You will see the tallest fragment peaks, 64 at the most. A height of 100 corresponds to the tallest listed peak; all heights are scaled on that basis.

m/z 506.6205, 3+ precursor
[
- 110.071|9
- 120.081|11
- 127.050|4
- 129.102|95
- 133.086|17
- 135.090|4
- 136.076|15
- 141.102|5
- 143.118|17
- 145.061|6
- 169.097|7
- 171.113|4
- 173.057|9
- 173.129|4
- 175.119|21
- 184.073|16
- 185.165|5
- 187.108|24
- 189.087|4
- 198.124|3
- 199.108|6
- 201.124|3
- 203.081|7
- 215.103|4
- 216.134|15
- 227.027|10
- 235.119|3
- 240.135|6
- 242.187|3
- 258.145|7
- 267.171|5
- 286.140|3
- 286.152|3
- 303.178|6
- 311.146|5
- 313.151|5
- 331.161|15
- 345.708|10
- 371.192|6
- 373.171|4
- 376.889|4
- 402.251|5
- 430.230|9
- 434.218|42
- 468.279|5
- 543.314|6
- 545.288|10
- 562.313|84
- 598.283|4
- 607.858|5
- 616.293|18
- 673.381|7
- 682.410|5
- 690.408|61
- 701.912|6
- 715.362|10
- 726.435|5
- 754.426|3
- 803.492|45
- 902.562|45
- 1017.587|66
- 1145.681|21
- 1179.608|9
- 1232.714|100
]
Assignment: DGISKDVLKKMQR
P(correct): 99%
Alternative assignments: -
Chemical formula: C64H116N20O20S; Calculated mass: 1516.8395 Da; Error: +0.1 ppm; Intensity explained: 73%; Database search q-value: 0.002; Precursor neutral mass: 1516.840 Da; Residues whose order the peaks leave open: none
Matched peaks:
[
- 110.071|9 ?
- 120.081|11 ?
- 127.050|4 ?
- 129.102|95 ?
- 133.086|17 ?
- 135.090|4 ?
- 136.076|15 ?
- 141.102|5 ?
- 143.118|17 GI-CO internal
- 145.061|6 a2
- 169.097|7 ?
- 171.113|4 GI internal
- 173.057|9 b2
- 173.129|4 IS-CO internal
- 175.119|21 y1
- 184.073|16 ?
- 185.165|5 ?
- 187.108|24 DV-CO internal
- 189.087|4 ?
- 198.124|3 SK-H2O internal
- 199.108|6 ?
- 201.124|3 IS internal
- 203.081|7 ?
- 215.103|4 DV internal
- 216.134|15 SK internal
- 227.027|10 ?
- 235.119|3 ?
- 240.135|6 ?
- 242.187|3 LK internal
- 258.145|7 a3
- 267.171|5 ?
- 286.140|3 b3
- 286.152|3 y2-NH3
- 303.178|6 y2
- 311.146|5 ?
- 313.151|5 SKD-H2O internal
- 331.161|15 SKD internal
- 345.708|10 y5^2
- 371.192|6 ?
- 373.171|4 b4
- 376.889|4 ?
- 402.251|5 y6^2
- 430.230|9 SKDV internal
- 434.218|42 y3
- 468.279|5 y12^3
- 543.314|6 ?
- 545.288|10 y4-NH3
- 562.313|84 y4
- 598.283|4 b6-H2O
- 607.858|5 y10-H2O^2
- 616.293|18 b6
- 673.381|7 y5-NH3
- 682.410|5 ?
- 690.408|61 y5
- 701.912|6 y12^2
- 715.362|10 b7
- 726.435|5 ?
- 754.426|3 ?
- 803.492|45 y6
- 902.562|45 y7
- 1017.587|66 y8
- 1145.681|21 y9
- 1179.608|9 ?
- 1232.714|100 y10
]

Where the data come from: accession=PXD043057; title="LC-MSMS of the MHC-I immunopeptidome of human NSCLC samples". Taxonomy: Homo sapiens. Sample details: material: lung tumor tissue; clinical group: non-small cell lung carcinoma; extract: MHC class I immunoprecipitation (W6/32), eluted peptides. Proteolytic digestion was not part of the sample preparation. The mass spectrometer used for acquisition was orbitrap.